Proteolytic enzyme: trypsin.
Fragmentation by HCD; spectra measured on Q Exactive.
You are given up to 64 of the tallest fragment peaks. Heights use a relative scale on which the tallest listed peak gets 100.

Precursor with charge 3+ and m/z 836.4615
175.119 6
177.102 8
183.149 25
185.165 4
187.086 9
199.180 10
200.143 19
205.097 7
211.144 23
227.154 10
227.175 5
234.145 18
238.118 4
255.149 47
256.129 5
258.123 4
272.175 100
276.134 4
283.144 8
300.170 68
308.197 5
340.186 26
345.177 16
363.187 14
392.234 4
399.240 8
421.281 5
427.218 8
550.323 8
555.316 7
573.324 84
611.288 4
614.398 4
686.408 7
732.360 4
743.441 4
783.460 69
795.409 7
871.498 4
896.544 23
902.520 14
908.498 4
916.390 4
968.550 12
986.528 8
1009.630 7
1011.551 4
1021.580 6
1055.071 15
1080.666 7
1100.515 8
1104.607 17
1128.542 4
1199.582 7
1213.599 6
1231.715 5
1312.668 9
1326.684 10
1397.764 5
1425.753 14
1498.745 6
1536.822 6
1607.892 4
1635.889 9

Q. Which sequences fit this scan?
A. WLVSSMPNRDQLAILPLPIESK
Posterior probability: 99%

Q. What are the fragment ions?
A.
mz,ion
234.15,y2 +SK
363.19,y3 +E
573.32,y5 +PI
686.41,y6 +L
783.46,y7 +P
392.23,y7 2+
896.54,y8 +L
1009.63,y9 +I
1080.67,y10 +A
902.52,y16 2+
1011.55,y18 2+ +SM
1055.07,y19 2+ +S
1104.61,y20 2+ +V
300.17,b2 +WL
399.24,b3 +V
1498.75,b13
345.18,y3-H2O
555.32,y5-H2O
272.18,a2
183.15,int. LP-CO
199.18,int. IL-CO
211.14,int. LP
227.18,int. IL
308.20,int. PLP
340.19,int. PIE
421.28,int. LPLP
427.22,int. PIES
550.32,int. PLPIE
611.29,int. PNRDQ